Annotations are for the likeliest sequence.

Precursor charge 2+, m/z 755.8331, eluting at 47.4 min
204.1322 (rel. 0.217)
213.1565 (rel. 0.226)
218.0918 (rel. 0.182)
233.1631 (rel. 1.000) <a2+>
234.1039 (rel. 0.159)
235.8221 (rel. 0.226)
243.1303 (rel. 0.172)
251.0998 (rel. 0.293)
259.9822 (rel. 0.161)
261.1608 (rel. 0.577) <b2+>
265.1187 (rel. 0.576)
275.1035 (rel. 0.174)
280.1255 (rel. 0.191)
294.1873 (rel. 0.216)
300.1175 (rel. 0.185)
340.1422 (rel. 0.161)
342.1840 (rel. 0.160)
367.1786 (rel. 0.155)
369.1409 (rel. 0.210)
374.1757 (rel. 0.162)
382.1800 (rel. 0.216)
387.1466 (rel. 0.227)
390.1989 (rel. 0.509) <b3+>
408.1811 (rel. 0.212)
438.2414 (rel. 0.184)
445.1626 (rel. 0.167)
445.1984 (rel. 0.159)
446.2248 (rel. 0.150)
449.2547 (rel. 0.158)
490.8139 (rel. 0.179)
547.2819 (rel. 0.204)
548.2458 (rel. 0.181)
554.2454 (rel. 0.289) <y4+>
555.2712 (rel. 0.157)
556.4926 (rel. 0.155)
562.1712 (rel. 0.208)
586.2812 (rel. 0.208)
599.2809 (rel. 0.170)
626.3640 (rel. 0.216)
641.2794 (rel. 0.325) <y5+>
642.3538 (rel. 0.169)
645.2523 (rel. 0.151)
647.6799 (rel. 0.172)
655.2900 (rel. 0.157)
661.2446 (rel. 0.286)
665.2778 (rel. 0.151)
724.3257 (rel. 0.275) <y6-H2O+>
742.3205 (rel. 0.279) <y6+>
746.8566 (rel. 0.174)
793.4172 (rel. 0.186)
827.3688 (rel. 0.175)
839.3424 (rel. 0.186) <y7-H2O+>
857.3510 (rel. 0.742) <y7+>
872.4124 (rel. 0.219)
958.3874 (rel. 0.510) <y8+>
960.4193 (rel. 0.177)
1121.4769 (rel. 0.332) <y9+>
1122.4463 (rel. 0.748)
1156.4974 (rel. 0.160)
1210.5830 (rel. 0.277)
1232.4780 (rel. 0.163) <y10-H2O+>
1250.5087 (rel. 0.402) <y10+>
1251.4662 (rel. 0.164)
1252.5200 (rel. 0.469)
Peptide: FLEYTDTSYEDK
Confidence: very high, 99%
Molecular formula: C68H95N13O26
Mass error: +0.3 ppm
Share of listed intensity explained: 34%
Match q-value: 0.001
Neutral mass: 1509.652 Da
Specificity: one end was not made by the enzyme
Order not shown by the fragments: F1-L2, Y9-K12

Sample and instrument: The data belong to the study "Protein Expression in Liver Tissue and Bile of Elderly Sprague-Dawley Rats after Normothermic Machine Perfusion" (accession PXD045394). The sample is from Rattus norvegicus. Recorded for this sample: strain: Sprague-Dawley; material: liver tissue. The digest was prepared with trypsin. Data acquired on impact II.